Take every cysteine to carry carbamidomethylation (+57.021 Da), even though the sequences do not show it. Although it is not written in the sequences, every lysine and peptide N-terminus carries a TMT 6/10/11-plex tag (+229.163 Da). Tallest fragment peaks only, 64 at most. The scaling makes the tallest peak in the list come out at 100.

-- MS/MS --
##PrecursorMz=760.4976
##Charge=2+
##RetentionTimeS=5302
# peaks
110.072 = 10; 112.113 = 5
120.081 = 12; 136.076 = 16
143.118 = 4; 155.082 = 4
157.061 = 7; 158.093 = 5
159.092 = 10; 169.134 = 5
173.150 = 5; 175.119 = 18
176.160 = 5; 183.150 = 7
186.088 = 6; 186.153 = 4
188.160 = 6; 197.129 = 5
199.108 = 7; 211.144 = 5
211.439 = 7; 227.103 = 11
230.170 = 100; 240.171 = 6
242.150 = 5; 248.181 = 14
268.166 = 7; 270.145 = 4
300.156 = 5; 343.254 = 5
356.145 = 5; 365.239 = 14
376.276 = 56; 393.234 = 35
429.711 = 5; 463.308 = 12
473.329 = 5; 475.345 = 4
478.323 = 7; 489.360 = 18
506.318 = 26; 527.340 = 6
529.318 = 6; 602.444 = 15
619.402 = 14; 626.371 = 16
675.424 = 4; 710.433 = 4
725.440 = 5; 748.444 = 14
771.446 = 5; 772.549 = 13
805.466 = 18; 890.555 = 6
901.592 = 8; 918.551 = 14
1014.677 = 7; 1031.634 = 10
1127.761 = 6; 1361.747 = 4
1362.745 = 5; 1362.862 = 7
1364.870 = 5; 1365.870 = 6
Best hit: YLLEGILLK
Estimated confidence: 0.99
Other possibilities: none found
Modified residues: only the fixed ones
Calculated monoisotopic mass: 1518.9791 Da
Intensity explained: 58%
Cleavages seen: 8 of 8
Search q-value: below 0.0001
Species: Synechococcus elongatus
Precursor neutral mass: 1518.981 Da
Order taken from the database: none
Peak labels:
y1+: 376.276
y2+: 489.360
y3+: 602.444
y5+: 772.549
y6+: 901.592
y7+: 1014.677
y8+: 1127.761
b1+: 393.234
b2+: 506.318
b3+: 619.402
b4+: 748.444
b5+: 805.466
b6+: 918.551
b7+: 1031.634
a1+: 365.239
a2+: 478.323
a6+: 890.555
internal LEG: 300.156
imm Y: 136.076
whole tag: 230.170

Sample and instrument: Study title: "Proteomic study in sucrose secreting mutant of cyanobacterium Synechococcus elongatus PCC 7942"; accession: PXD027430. The biological material was derived from Synechococcus elongatus PCC 7942 = FACHB-805. Sample details: strain: PCC 7942. Protease: trypsin. Acquired on Q Exactive HF.